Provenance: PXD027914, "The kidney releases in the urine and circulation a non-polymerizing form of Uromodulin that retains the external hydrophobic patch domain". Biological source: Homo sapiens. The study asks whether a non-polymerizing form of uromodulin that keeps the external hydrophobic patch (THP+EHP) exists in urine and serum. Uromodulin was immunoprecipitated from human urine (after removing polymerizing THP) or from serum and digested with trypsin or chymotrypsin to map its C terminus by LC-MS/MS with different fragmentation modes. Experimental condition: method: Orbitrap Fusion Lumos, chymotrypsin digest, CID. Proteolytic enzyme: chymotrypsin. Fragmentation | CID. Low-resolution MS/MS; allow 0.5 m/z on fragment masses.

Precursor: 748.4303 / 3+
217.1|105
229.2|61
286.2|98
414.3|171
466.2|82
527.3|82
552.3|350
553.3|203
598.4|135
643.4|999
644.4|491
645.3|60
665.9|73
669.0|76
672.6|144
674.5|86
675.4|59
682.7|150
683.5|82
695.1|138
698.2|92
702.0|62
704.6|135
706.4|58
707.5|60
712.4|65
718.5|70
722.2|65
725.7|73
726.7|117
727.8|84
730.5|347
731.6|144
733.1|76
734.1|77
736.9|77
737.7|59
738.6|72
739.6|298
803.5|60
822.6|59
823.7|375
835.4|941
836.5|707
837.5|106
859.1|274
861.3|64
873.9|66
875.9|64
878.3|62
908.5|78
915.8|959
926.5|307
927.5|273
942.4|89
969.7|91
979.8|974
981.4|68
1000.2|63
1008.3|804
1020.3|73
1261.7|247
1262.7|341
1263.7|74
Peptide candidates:
1) [Gln->pyro-Glu]-QVAALPKGSRIEIEAVAIQGPL: probable, 90%
PTMs: cyclisation to pyroglutamate on the N-terminus | Calculated monoisotopic mass: 2242.2685 Da | Explained intensity: 46% | Bond coverage: 8 of 21 | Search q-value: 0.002 | Protein match: 2-iminobutanoate/2-iminopropanoate deaminase (RIDA, P52758) | Protein's organism: Homo sapiens | Neutral mass: 2242.269 Da | Residues the ladder does not order: Q1-L5, P6-S9, R10-E14, A15-V16, P21-L22
Marked peaks: y2+ (229.2), y3+ (286.2), y4+ (414.3), b5+ (466.2), y5+ (527.3), y6+ (598.4), b20+++ or y20-H2O+++ (672.6), b8-H2O+ (730.5), b8-H2O+ isotope (731.6), b14++ (738.6), y14-H2O++ (739.6), b16++ (823.7), b9+ (835.4), b17++ (859.1), b18++ (915.8), b19++ (979.8), b20++ (1008.3)